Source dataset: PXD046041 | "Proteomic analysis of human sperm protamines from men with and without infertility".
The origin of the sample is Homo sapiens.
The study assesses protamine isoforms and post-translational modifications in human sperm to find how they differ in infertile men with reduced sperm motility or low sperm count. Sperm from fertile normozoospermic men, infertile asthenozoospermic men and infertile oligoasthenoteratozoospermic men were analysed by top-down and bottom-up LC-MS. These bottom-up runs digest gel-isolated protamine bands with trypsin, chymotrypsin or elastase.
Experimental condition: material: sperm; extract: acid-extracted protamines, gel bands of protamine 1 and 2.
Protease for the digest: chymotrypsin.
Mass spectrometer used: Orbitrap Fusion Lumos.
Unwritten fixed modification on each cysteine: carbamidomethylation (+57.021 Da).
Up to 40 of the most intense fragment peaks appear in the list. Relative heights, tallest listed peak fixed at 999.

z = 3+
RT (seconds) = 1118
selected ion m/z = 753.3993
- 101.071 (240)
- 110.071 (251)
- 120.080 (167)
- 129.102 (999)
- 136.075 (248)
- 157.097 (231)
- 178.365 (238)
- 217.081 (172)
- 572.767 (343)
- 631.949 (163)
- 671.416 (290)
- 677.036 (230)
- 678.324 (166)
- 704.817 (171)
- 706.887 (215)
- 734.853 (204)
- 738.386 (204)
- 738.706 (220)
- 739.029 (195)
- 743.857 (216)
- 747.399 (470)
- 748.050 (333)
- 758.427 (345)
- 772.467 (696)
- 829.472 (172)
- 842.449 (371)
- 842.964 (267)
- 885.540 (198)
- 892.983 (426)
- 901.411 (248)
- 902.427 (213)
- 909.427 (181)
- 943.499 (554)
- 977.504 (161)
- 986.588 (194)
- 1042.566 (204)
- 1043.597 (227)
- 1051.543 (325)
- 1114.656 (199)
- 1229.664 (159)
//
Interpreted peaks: [(671.416, "y(6)"), (772.467, "y(7) +T"), (885.540, "y(8) +I"), (986.588, "y(9) +T"), (1043.597, "y(10) +G"), (1114.656, "y(11) +A"), (1229.664, "y(12) +D"), (829.472, "y(16)^2"), (677.036, "y(19)^3 +SQR"), (901.411, "b(8)"), (572.767, "b(10)^2 +KD"), (743.857, "b(14)^2"), (678.324, "b(13)-H2O^2"), (734.853, "b(14)-H2O^2"), (977.504, "b(19)-NH3^2"), (747.399, "p-H2O^3"), (101.071, "imm(Q)")]
Candidates, best first:
* NDSQRQATKDAGTITGLNVLR - good
Chemical formula: C92H160N32O34 | Calculated monoisotopic mass: 2257.1775 Da | Error: -0.6 ppm | Explained intensity: 40% | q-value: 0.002 | Protein: Heat shock-related 70 kDa protein 2 (HSPA2, P54652) | Species: Homo sapiens | Residues the ladder does not order: N1-D2, S3-R5, Q6-T8, G16-R21